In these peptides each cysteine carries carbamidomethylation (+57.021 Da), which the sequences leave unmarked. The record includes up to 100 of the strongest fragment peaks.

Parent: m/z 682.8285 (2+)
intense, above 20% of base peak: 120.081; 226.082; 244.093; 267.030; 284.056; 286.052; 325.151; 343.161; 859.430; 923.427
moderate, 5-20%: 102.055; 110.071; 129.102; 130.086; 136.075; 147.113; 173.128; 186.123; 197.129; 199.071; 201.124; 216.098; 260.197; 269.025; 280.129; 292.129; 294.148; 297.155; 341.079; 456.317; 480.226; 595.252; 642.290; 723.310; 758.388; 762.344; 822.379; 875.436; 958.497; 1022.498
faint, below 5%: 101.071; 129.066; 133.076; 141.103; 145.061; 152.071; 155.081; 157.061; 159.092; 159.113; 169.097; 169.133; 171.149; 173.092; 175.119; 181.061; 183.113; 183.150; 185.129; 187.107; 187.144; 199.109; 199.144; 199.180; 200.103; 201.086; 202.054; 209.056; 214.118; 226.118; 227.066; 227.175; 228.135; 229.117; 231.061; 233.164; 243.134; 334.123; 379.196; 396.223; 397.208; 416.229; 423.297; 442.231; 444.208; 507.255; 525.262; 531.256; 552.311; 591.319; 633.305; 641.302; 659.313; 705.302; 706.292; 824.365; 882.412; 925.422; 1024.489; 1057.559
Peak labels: 244.093: b2 | 923.427: y7 | 343.161: b3 | 325.151: b3-H2O | 859.430: y7-CH4SO | 226.082: b2-H2O | 1022.498: y8 | 958.497: y8-CH4SO | 147.113: y1 | 129.102: y1-H2O | 822.379: y6 | 480.226: y3 | 723.310: y5 | 102.055: a1 | 595.252: y4 | 294.148: y2 | 758.388: y6-CH4SO | 216.098: a2 | 130.086: y1-NH3 | 525.262: b5-H2O | 159.092: imm(W) | 659.313: y5-CH4SO | 531.256: y4-CH4SO | 227.066: b2-NH3 | 444.208: int(TVQD) | 442.231: b4 | 101.071: imm(Q) | 416.229: y3-CH4SO | 706.292: y5-NH3 | 705.302: y5-H2O
Peptide call: ENVVTVQDWM[Oxidation]K, probability 99%
Precursor error: -1.3 ppm
Explained intensity: 43%
Cleavages seen: 9 of 10
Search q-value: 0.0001
Organism: Danio rerio
Measured neutral mass: 1363.642 Da

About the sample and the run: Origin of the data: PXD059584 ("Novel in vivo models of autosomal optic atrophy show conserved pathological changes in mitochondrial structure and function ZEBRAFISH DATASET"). Source species: Danio rerio. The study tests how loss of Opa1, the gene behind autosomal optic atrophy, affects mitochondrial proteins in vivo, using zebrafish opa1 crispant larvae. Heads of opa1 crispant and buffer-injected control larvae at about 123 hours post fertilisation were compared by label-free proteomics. Sample details: material: larval heads. The digest was prepared with trypsin. Acquisition was done on Q Exactive. Note that fragments of known charge are reported as if singly charged.